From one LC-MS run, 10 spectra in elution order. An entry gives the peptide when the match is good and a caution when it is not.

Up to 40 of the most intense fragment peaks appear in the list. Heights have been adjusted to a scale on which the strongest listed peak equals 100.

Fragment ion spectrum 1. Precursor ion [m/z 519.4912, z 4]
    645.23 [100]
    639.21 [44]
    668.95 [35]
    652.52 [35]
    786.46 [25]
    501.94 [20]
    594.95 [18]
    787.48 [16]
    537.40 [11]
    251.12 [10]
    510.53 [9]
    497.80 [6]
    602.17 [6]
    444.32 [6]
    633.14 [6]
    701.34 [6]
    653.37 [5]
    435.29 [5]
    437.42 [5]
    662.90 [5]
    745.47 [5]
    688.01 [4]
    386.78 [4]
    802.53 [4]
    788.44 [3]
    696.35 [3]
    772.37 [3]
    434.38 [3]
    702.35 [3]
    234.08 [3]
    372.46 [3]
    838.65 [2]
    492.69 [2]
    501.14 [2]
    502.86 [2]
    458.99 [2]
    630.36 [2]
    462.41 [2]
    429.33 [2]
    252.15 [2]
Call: AAEKADDADDAEAATEEKPK
Confidence in the match: 99%
Modifications: none
Explained intensity: 70%
Cleavages seen: 10 of 19
What each peak is: 251.12: y4(2+) | 630.36: y5 | 802.53: y7 | 594.95: y11(2+) | 652.52: y12(2+) | 688.01: y13(2+) | 745.47: y14(2+) | 838.65: y16(2+) | 645.23: y18(3+) | 668.95: y19(3+) | 701.34: b7 | 772.37: b8 | 639.21: y18-H2O(3+) | 501.94: b10(2+) or y9(2+) | 537.40: b11(2+) or y10(2+) | 702.35: b7+i

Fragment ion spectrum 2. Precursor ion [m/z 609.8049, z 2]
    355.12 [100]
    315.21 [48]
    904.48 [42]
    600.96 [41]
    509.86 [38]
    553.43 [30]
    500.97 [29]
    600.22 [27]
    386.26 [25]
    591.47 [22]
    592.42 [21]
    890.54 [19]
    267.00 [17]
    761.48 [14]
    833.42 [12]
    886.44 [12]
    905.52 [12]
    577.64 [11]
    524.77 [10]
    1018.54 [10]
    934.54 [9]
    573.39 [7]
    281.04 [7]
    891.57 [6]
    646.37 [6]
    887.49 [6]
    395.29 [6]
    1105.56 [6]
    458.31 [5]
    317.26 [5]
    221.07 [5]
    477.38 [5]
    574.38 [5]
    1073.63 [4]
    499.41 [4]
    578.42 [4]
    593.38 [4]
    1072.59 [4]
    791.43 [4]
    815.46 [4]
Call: ISQEDM[Oxidation]IAPAK
Confidence in the match: 99%
Modifications: oxidation on M6
Explained intensity: 58%
Cleavages seen: 9 of 10
What each peak is: 315.21: y3 | 386.26: y4 | 499.41: y5 | 646.37: y6 | 761.48: y7 | 890.54: y8 | 1018.54: y9 | 509.86: y9(2+) | 1105.56: y10 | 553.43: y10(2+) | 458.31: b4 | 573.39: b5 | 833.42: b7 | 904.48: b8 | 1072.59: b10 | 500.97: y9-H2O(2+) | 815.46: b7-H2O | 886.44: b8-H2O | 600.96: p-H2O(2+) | 891.57: y8+i | 905.52: b8+i

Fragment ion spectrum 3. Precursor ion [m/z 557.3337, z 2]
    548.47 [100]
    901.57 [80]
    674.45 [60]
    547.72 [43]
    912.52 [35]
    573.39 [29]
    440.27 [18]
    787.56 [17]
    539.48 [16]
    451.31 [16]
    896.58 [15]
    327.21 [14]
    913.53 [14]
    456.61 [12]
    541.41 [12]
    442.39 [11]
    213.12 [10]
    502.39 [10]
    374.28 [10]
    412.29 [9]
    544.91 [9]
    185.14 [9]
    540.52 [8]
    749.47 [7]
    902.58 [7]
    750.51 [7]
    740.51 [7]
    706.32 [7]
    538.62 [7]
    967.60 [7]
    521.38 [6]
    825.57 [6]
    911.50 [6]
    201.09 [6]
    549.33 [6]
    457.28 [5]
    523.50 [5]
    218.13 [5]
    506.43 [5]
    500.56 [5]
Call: LVNLTAQGVAK
Confidence in the match: 99%
Modifications: none
Explained intensity: 69%
Cleavages seen: 8 of 10
What each peak is: 218.13: y2 | 374.28: y4 | 502.39: y5 | 573.39: y6 | 674.45: y7 | 787.56: y8 | 901.57: y9 | 451.31: y9(2+) | 213.12: b2 | 327.21: b3 | 440.27: b4 | 541.41: b5 | 740.51: b7 | 896.58: b9 | 967.60: b10 | 201.09: y2-NH3 | 442.39: y9-H2O(2+) | 523.50: b5-H2O | 185.14: a2 | 412.29: a4 | 548.47: p-H2O(2+) | 902.58: y9+i

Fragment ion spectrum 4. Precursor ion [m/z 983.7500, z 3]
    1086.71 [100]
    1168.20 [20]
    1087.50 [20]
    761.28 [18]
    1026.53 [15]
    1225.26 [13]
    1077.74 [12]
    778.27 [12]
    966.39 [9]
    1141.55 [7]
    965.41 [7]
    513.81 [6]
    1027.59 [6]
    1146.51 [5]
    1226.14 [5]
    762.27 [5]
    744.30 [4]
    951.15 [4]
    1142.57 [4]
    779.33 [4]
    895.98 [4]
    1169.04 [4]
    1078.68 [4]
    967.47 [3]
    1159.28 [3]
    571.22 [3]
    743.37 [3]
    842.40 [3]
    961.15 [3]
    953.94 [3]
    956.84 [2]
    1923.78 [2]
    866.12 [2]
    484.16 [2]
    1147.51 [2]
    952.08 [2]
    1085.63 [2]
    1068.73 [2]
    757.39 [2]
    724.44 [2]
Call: GDDNVNYPETNNTTSWDPSGSSTYTAR
Confidence in the match: 90%
Modifications: none
Explained intensity: 72%
Cleavages seen: 7 of 26
What each peak is: 842.40: y8 | 1026.53: y10 | 513.81: y10(2+) | 1141.55: y11 | 571.22: y11(2+) | 866.12: y16(2+) | 1086.71: y20(2+) | 1168.20: y21(2+) | 1225.26: y22(2+) | 778.27: b7 | 1923.78: b17 | 1077.74: y20-H2O(2+) | 484.16: b5-NH3 | 761.28: b7-NH3 | 895.98: b16-H2O(2+) | 762.27: b7-NH3+i | 779.33: b7+i | 1027.59: y10+i | 1142.57: y11+i

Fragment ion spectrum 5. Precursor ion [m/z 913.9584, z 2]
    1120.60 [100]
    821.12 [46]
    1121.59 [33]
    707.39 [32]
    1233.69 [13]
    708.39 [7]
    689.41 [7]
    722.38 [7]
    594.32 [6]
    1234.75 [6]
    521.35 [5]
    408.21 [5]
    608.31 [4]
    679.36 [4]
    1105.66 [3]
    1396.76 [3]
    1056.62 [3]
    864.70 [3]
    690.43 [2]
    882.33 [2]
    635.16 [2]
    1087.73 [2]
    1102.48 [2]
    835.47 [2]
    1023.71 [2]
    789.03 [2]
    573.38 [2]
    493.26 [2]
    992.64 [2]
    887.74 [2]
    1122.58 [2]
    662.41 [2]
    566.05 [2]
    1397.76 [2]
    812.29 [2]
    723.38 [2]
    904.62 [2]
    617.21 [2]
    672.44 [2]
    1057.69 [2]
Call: VSPFYIPTSISNM[Oxidation]AAGR
Confidence in the match: 99%
Modifications: oxidation on M13
Explained intensity: 87%
Cleavages seen: 8 of 16
What each peak is: 521.35: y5 | 722.38: y7 | 835.47: y8 | 1120.60: y11 | 1233.69: y12 | 1396.76: y13 | 821.12: y15(2+) | 864.70: y16(2+) | 594.32: b5 | 707.39: b6 | 992.64: b9 | 1105.66: b10 | 689.41: b6-H2O | 1087.73: b10-H2O | 679.36: a6 | 690.43: b6-H2O+i | 708.39: b6+i | 723.38: y7+i | 1121.59: y11+i | 1234.75: y12+i | 1397.76: y13+i

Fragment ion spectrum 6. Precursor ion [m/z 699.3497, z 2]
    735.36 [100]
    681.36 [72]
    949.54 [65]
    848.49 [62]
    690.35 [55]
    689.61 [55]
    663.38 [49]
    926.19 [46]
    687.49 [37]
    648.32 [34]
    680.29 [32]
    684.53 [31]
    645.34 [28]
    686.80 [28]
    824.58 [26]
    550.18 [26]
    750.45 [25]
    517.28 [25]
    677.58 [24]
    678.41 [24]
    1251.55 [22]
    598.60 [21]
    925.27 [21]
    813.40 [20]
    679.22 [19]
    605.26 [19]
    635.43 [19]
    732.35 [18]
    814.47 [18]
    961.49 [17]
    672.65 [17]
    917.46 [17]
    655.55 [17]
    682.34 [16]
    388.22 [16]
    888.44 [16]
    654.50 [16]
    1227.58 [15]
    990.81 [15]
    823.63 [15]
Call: GLDYTLSMEGALK
Confidence in the match: 99%
Modifications: none
Explained intensity: 47%
Cleavages seen: 8 of 12
What each peak is: 388.22: y4 | 517.28: y5 | 648.32: y6 | 735.36: y7 | 848.49: y8 | 949.54: y9 | 1227.58: y11 | 550.18: b5 | 663.38: b6 | 750.45: b7 | 1251.55: b12 | 605.26: y11-H2O(2+) | 645.34: b6-H2O | 732.35: b7-H2O | 690.35: p-H2O(2+)

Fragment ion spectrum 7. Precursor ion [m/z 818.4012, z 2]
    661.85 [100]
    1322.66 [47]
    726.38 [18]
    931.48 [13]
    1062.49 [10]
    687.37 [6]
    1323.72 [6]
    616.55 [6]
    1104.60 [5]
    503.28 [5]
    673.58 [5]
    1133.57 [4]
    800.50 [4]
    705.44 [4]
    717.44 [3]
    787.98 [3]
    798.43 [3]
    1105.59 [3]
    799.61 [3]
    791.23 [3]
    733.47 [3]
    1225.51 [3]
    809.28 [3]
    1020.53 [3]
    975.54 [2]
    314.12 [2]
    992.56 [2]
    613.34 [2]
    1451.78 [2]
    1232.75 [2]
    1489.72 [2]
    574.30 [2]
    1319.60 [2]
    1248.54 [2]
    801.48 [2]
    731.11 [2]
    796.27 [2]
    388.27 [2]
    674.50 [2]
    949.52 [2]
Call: ALEPYMDEALDAGIK
Confidence in the match: 99%
Modifications: none
Explained intensity: 82%
Cleavages seen: 10 of 14
What each peak is: 388.27: y4 | 503.28: y5 | 616.55: y6 | 931.48: y9 | 1062.49: y10 | 1225.51: y11 | 613.34: y11(2+) | 1322.66: y12 | 661.85: y12(2+) | 1451.78: y13 | 726.38: y13(2+) | 314.12: b3 | 574.30: b5 | 705.44: b6 | 1020.53: b9 | 1133.57: b10 | 1248.54: b11 | 1319.60: b12 | 1489.72: b14 | 798.43: y8-H2O | 717.44: y13-H2O(2+) | 1323.72: y12+i

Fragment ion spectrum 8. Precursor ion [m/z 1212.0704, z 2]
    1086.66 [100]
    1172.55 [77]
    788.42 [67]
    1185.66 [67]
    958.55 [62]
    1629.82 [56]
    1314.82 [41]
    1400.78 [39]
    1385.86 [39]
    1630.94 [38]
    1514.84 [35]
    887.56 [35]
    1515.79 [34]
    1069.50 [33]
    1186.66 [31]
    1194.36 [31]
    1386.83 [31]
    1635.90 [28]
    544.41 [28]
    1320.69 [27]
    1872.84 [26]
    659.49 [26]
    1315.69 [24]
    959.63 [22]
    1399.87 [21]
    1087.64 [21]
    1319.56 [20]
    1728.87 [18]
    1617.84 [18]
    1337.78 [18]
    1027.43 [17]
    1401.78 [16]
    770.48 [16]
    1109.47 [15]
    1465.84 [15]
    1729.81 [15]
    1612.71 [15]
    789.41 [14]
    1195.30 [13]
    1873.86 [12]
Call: ATYNTGSVDEAEVQAVEDAINAR
Confidence in the match: 99%
Modifications: none
Explained intensity: 79%
Cleavages seen: 13 of 22
What each peak is: 544.41: y5 | 659.49: y6 | 788.42: y7 | 887.56: y8 | 958.55: y9 | 1086.66: y10 | 1185.66: y11 | 1314.82: y12 | 1385.86: y13 | 1514.84: y14 | 1629.82: y15 | 1728.87: y16 | 1872.84: y18 | 1109.47: b11 | 1337.78: b13 | 1465.84: b14 | 1635.90: b16 | 770.48: y7-H2O | 1319.56: b13-H2O | 1320.69: b13-NH3 | 1617.84: b16-H2O | 789.41: y7+i | 959.63: y9+i | 1087.64: y10+i | 1186.66: y11+i | 1315.69: y12+i | 1386.83: y13+i | 1515.79: y14+i | 1630.94: y15+i | 1729.81: y16+i | 1873.86: y18+i

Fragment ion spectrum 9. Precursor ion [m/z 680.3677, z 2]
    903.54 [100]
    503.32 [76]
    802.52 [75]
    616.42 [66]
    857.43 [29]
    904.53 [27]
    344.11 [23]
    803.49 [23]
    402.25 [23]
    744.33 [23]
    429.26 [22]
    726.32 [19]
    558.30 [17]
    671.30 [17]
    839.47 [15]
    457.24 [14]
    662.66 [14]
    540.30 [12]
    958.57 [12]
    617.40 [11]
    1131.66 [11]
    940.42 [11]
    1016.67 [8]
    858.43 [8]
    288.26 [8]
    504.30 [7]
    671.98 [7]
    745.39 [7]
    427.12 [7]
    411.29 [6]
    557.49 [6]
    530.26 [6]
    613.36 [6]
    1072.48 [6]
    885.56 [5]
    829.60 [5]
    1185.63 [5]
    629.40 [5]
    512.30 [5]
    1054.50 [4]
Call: LDDITWLTNLR
Confidence in the match: 99%
Modifications: none
Explained intensity: 93%
Cleavages seen: 9 of 10
What each peak is: 288.26: y2 | 402.25: y3 | 503.32: y4 | 616.42: y5 | 802.52: y6 | 903.54: y7 | 1016.67: y8 | 1131.66: y9 | 344.11: b3 | 457.24: b4 | 558.30: b5 | 744.33: b6 | 857.43: b7 | 958.57: b8 | 1072.48: b9 | 1185.63: b10 | 885.56: y7-H2O | 557.49: y9-H2O(2+) | 540.30: b5-H2O | 726.32: b6-H2O | 839.47: b7-H2O | 940.42: b8-H2O | 1054.50: b9-H2O | 429.26: a4 | 530.26: a5 | 671.30: p-H2O(2+) | 504.30: y4+i | 617.40: y5+i | 745.39: b6+i | 803.49: y6+i | 858.43: b7+i | 904.53: y7+i

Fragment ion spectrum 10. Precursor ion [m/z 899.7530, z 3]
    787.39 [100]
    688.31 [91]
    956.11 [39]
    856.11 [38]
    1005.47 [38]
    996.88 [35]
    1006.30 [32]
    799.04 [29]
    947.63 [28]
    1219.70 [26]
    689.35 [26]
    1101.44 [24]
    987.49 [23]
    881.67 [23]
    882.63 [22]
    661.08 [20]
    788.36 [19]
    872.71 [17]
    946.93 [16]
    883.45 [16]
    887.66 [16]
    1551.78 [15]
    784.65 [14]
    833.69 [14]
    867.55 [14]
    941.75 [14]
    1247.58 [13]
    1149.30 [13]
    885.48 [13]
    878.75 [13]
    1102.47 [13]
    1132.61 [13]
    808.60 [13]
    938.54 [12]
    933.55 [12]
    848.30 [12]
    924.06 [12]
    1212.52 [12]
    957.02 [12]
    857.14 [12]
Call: LMGVDELHM[Oxidation]YDLYNSIVPDAEEK
Confidence in the match: 70%
Other contenders: LM[Oxidation]GVDELHMYDLYNSIVPDAEEK (confidence 20%)
What each peak is, assuming the first: 688.31: y6 | 787.39: y7 | 987.49: y9 | 1101.44: y10 | 1149.30: y19(2+) | 661.08: b11(2+) | 799.04: b13(2+) | 856.11: b14(2+) | 956.11: b16(2+) | 1005.47: b17(2+) | 1247.58: y11-NH3 | 946.93: b16-H2O(2+) | 996.88: b17-H2O(2+) or b17-NH3(2+) | 788.36: y7+i | 1102.47: y10+i

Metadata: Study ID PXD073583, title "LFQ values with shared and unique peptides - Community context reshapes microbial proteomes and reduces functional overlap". Synthetic consortia of gut-derived bacteria were grown as single cultures, pairwise cultures and four-member communities in YCFA medium with wheat straw fiber or fructose as the carbon source. Proteomes of cell pellets and supernatants were profiled to test how community partners, versus carbon source, shape each species' protein abundance and functional overlap. The sample: medium: YCFA medium. The proteins underwent trypsin digestion. Fragmentation used: CID. Fragments were measured at unit resolution, so match them within 0.5 m/z.